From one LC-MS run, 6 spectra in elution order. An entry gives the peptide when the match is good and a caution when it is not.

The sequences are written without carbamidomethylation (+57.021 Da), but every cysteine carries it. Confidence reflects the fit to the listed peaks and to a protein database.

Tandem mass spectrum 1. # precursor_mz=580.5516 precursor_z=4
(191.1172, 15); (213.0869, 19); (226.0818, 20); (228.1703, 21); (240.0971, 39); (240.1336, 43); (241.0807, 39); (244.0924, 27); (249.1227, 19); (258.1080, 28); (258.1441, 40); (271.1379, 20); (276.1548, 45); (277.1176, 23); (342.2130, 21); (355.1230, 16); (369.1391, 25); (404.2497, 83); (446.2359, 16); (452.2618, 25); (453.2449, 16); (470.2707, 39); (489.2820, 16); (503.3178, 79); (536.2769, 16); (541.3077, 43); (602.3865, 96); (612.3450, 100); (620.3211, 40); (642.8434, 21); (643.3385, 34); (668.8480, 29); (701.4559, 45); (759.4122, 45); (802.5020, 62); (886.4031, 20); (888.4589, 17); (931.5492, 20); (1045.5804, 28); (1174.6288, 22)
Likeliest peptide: AAQKAAAFEEQENETVVVKEK - 99%
Protein: Talin-1 (TLN1, Q9Y490) | Protein positions: 2473-2493
Identified fragments: 276.1548 y2, 404.2497 y3, 503.3178 y4, 602.3865 y5, 701.4559 y6, 802.5020 y7, 931.5492 y8, 1045.5804 y9, 1174.6288 y10, 271.1379 b3, 470.2707 b5, 541.3077 b6, 612.3450 b7, 759.4122 b8, 888.4589 b9, 258.1441 y2-H2O, 642.8434 y11-H2O²⁺, 643.3385 y11-NH3²⁺, 191.1172 b4-H2O²⁺, 452.2618 b5-H2O, 453.2449 b5-NH3, 226.0818 internal EN-H2O, 228.1703 internal VK, 240.0971 internal EQ-H2O, 244.0924 internal EN, 249.1227 internal FE-CO, 258.1080 internal EQ, 277.1176 internal FE, 342.2130 internal KAAA

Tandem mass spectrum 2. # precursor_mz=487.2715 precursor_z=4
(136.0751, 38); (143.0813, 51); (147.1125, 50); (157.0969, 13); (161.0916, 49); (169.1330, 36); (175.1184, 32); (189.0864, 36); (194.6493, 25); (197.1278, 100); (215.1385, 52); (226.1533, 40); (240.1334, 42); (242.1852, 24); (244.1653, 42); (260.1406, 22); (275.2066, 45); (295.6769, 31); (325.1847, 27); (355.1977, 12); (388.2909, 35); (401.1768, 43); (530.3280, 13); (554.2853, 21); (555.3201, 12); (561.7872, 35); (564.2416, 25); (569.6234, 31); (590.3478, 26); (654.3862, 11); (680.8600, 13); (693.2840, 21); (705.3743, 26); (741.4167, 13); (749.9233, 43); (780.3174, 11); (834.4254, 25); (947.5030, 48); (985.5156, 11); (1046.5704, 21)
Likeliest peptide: STMKPVQKVLEDSDLKK - 99%
Protein: Endoplasmic reticulum chaperone BiP (HSPA5, P11021) | Protein positions: 337-353
Identified fragments: 147.1125 y1, 275.2066 y2, 388.2909 y3, 194.6493 y3²⁺, 590.3478 y5, 295.6769 y5²⁺, 705.3743 y6, 834.4254 y7, 947.5030 y8, 1046.5704 y9, 749.9233 y13²⁺, 189.0864 b2, 741.4167 y13-NH3²⁺, 161.0916 a2, 325.1847 internal PVQ

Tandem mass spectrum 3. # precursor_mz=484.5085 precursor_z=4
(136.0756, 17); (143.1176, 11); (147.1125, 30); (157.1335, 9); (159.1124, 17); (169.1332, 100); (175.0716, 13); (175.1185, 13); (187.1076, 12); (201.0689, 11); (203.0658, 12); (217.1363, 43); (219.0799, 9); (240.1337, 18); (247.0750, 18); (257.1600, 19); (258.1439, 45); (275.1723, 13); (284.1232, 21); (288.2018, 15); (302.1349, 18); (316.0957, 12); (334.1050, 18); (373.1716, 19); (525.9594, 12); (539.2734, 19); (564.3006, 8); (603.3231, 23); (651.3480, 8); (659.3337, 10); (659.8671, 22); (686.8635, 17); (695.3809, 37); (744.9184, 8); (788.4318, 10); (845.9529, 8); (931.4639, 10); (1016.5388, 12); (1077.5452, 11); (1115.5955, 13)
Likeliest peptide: LMDSVALKGGRGSASMVQK - 99%
Protein: CXXC motif containing zinc binding protein (CZIB, Q9NWV4) | Protein positions: 48-66
Identified fragments: 147.1125 y1, 275.1723 y2, 1077.5452 y11, 539.2734 y11²⁺, 603.3231 y12²⁺, 659.8671 y13²⁺, 695.3809 y14²⁺, 744.9184 y15²⁺, 788.4318 y16²⁺, 525.9594 y16³⁺, 845.9529 y17²⁺, 564.3006 y17³⁺, 257.1600 y2-H2O, 258.1439 y2-NH3, 651.3480 y13-NH3²⁺, 686.8635 y14-NH3²⁺, 217.1363 a2, 159.1124 internal SV-CO, 175.0716 internal DS-CO, 187.1076 internal SV, 201.0689 internal SM-H2O, 203.0658 internal DS, 219.0799 internal SM, 247.0750 internal MD, 284.1232 internal DSV-H2O, 302.1349 internal DSV, 316.0957 internal MDS-H2O, 334.1050 internal MDS, 373.1716 internal DSVA

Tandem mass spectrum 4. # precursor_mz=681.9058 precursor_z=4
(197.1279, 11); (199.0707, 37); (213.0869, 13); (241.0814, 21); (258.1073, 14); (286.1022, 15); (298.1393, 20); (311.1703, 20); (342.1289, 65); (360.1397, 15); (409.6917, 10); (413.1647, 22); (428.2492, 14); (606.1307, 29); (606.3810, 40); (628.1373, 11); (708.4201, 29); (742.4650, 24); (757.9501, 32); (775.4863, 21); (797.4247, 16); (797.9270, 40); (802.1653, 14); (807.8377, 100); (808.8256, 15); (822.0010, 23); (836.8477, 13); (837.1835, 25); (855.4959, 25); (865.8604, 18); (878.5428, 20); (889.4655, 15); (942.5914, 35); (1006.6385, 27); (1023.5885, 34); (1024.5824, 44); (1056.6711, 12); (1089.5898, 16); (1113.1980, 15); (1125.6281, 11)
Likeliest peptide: [+42.0106]-SSSPVNVKKLKVSELKEELKKRR - 99%
Protein: Heterogeneous nuclear ribonucleoprotein U (HNRNPU, Q00839) | Protein positions: 2-24
Identified fragments: 708.4201 y11²⁺, 757.9501 y12²⁺, 822.0010 y13²⁺, 878.5428 y14²⁺, 942.5914 y15²⁺, 1006.6385 y16²⁺, 1113.1980 y18²⁺, 742.4650 y18³⁺, 775.4863 y19³⁺, 807.8377 y20³⁺, 606.1307 y20⁴⁺, 836.8477 y21³⁺, 865.8604 y22³⁺, 199.0707 b2-H2O, 286.1022 b3-H2O, 197.1279 internal PV, 311.1703 internal PVN, 606.3810 y20⁴⁺+i, 837.1835 y21³⁺+i

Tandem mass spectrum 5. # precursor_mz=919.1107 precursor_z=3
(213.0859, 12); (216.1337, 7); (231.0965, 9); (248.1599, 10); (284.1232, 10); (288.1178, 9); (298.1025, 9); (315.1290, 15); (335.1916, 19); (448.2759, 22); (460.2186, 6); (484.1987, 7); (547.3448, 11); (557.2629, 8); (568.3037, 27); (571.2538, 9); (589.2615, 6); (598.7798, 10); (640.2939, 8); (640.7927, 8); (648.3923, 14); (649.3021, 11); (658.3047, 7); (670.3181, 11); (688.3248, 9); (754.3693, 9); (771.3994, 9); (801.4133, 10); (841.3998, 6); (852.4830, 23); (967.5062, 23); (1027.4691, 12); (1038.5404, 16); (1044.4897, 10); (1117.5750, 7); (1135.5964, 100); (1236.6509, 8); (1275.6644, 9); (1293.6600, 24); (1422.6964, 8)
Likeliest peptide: QGEVSKAASADSTTEGTPADGFTVLSTK - 99%
Protein: Core histone macro-H2A.1 (MACROH2A1, O75367) | Protein positions: 162-189
Identified fragments: 248.1599 y2, 335.1916 y3, 448.2759 y4, 547.3448 y5, 648.3923 y6, 852.4830 y8, 967.5062 y9, 1038.5404 y10, 1135.5964 y11, 568.3037 y11²⁺, 1236.6509 y12, 1293.6600 y13, 1422.6964 y14, 315.1290 b3, 771.3994 b8, 1044.4897 b11, 1117.5750 y11-H2O, 1275.6644 y13-H2O, 298.1025 b3-NH3, 484.1987 b5-NH3, 754.3693 b8-NH3, 841.3998 b9-NH3, 1027.4691 b11-NH3, 557.2629 b12-H2O²⁺, 658.3047 b14-H2O²⁺, 213.0859 internal TE-H2O, 216.1337 internal SK, 231.0965 internal TE, 284.1232 internal PAD, 288.1178 internal TEG, 589.2615 internal PADGFT

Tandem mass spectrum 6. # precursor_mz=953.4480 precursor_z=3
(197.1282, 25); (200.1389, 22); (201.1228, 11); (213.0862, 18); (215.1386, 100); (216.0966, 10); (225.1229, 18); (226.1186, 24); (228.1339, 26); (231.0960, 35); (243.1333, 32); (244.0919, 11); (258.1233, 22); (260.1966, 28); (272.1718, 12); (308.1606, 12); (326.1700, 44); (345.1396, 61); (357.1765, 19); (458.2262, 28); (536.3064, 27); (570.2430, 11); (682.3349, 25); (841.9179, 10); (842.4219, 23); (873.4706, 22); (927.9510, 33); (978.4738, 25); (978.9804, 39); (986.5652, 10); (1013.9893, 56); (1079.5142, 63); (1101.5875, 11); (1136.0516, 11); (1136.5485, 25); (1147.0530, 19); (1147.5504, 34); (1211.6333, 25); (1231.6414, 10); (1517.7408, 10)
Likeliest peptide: EITEN[+0.9840]LMATGDLDQDGRISFDEFIK - 70%; EITENLMATGDLDQDGRISFDEFIK via the M+1 peak - 20%
Either deamidation, or the instrument picked a heavier isotope.
Protein: Plastin-2 (LCP1, P13796) | Protein positions: 52-76
Identified fragments, taking the likeliest candidate: 260.1966 y2, 536.3064 y4, 326.1700 y5²⁺, 1211.6333 y10, 841.9179 y14²⁺, 927.9510 y16²⁺, 978.4738 y17²⁺, 1013.9893 y18²⁺, 1079.5142 y19²⁺, 1136.0516 y20²⁺, 243.1333 b2, 225.1229 b2-H2O, 570.2430 b5-H2O, 215.1386 a2, 201.1228 internal IS, 213.0862 internal TE-H2O, 216.0966 internal DQ-CO, 231.0960 internal TE, 244.0919 internal DQ, 345.1396 internal ATGD, 357.1765 internal LDQ, 978.9804 y17²⁺+i, 1136.5485 y20²⁺+i

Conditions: This one is from Homo sapiens. The sample: clinical group: rheumatoid arthritis; material: CD14+ monocytes; method: LC-MS/MS Q Exactive. Cleavage enzyme: trypsin. The fragments were produced by HCD.